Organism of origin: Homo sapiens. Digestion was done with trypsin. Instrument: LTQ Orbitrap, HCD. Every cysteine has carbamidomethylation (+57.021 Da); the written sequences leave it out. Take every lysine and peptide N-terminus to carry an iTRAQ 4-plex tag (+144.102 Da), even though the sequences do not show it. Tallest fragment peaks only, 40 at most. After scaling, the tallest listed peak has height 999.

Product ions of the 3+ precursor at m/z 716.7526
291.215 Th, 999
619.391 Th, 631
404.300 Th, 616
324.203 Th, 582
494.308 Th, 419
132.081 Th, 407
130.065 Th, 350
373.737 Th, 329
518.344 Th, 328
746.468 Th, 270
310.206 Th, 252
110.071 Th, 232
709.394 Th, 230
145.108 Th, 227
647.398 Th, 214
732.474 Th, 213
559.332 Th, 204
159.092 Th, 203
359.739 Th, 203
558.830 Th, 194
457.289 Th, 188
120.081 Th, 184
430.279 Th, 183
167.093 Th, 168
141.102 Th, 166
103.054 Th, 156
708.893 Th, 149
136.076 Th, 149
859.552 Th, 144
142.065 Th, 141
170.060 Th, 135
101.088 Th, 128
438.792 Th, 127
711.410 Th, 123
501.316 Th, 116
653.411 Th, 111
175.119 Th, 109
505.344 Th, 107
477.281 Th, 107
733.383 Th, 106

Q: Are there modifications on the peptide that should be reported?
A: Negative.

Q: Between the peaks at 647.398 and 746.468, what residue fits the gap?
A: Here the gap is 99.070, a match for valine (V) with its residue mass of 99.068.

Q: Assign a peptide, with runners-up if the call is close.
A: TKEVIQEWNLTNIK
Confidence in the match: near certain
Not ruled out: none close

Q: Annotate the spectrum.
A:
mz,ion
291.22,y1
404.30,y2
518.34,y3
619.39,y4
732.47,y5
647.40,b3
324.20,b3(2+)
746.47,b4
373.74,b4(2+)
859.55,b5
430.28,b5(2+)
494.31,b6(2+)
558.83,b7(2+)
708.89,b9(2+)
501.32,y3-NH3
159.09,imm. W
145.11,whole tag
559.33,b7(2+) M+1
709.39,b9(2+) M+1

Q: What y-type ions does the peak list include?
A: y1, y2, y3, y4 and y5.